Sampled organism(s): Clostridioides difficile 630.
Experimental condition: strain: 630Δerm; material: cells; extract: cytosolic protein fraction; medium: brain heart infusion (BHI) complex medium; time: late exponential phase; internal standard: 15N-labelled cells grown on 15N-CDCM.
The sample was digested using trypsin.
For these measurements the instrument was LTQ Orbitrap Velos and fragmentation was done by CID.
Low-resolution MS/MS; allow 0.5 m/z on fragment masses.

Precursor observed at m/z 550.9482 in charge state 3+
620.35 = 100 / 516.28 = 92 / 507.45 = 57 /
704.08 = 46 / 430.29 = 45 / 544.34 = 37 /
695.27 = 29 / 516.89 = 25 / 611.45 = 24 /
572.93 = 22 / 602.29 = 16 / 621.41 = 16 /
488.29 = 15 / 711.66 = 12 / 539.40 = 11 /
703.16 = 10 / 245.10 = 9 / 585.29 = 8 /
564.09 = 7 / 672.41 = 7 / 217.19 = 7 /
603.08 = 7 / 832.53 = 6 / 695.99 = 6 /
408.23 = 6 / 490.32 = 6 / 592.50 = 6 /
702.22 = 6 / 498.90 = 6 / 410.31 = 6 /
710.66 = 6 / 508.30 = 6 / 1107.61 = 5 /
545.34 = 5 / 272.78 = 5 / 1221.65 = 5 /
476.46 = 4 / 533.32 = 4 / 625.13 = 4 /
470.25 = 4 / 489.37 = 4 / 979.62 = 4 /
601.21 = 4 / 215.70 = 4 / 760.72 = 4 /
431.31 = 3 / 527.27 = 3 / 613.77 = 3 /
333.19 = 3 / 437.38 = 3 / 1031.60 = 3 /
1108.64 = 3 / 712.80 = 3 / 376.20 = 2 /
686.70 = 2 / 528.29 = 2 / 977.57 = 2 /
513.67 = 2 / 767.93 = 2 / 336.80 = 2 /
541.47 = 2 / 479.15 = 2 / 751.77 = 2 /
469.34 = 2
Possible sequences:
#1 MIYVIPDFQNPTGR, 99%
Formula: C75H115N19O21S | Theoretical neutral mass: 1649.8236 Da | Explained intensity: 74% | Taxon: Clostridioides difficile | Order not shown by the fragments: M1-I2, P6-D7, T12-R14
Fragment assignments:
b5: 620.35
y9 2+: 516.28
b4 or y9-H2O 2+: 507.45
y12 2+: 704.08
y4: 430.29
y5: 544.34
y12-H2O 2+ or y12-NH3 2+: 695.27
b10 2+: 611.45
y10 2+: 572.93
b10-H2O 2+ or b5-H2O: 602.29
b5 isotope: 621.41
b2: 245.10
y6: 672.41
a2: 217.19
b7: 832.53
b3: 408.23
y7 2+: 410.31
b9: 1107.61
y5 2+: 272.78
b10: 1221.65
b8: 979.62
y4 2+: 215.70
y4 isotope: 431.31
y5-NH3: 527.27
y3: 333.19
y9: 1031.60
b9 isotope: 1108.64
y6 2+: 336.80